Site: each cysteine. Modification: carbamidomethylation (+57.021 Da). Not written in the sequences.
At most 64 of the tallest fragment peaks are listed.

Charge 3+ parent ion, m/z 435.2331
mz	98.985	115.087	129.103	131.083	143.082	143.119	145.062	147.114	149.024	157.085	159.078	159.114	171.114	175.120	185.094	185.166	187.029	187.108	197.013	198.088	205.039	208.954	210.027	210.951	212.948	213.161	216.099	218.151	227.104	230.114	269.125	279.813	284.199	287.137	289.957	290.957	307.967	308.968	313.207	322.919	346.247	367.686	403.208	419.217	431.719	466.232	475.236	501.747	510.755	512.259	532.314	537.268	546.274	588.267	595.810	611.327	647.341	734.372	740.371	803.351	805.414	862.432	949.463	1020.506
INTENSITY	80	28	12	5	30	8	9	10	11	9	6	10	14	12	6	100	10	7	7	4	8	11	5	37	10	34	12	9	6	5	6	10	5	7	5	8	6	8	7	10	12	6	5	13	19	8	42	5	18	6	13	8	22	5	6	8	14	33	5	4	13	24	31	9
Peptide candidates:
- IVAASGASDADKAK: 99%
Modified residues: none | Formula: C54H94N16O21 | Theoretical neutral mass: 1302.6779 Da | Matched intensity: 64% | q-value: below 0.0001 | Neutral mass: 1302.677 Da | Order not shown by the fragments: A10-D11
Marked peaks: [(147.114, "y1"), (218.151, "y2"), (346.247, "y3"), (532.314, "y5"), (647.341, "y6"), (734.372, "y7"), (367.686, "y7^2"), (805.414, "y8"), (403.208, "y8^2"), (862.432, "y9"), (431.719, "y9^2"), (949.463, "y10"), (475.236, "y10^2"), (1020.506, "y11"), (510.755, "y11^2"), (546.274, "y12^2"), (595.810, "y13^2"), (213.161, "b2"), (284.199, "b3"), (129.103, "y1-H2O"), (466.232, "y10-H2O^2"), (501.747, "y11-H2O^2"), (537.268, "y12-H2O^2"), (185.166, "a2"), (115.087, "AA-CO internal"), (131.083, "AS-CO internal"), (143.082, "AA internal"), (143.119, "VA-CO internal"), (145.062, "SG internal"), (159.078, "AS internal"), (171.114, "VA internal"), (198.088, "ASG-H2O internal"), (216.099, "ASG internal"), (230.114, "AAS internal"), (287.137, "AASG internal")]

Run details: For digestion, trypsin was used. The data come from Q Exactive.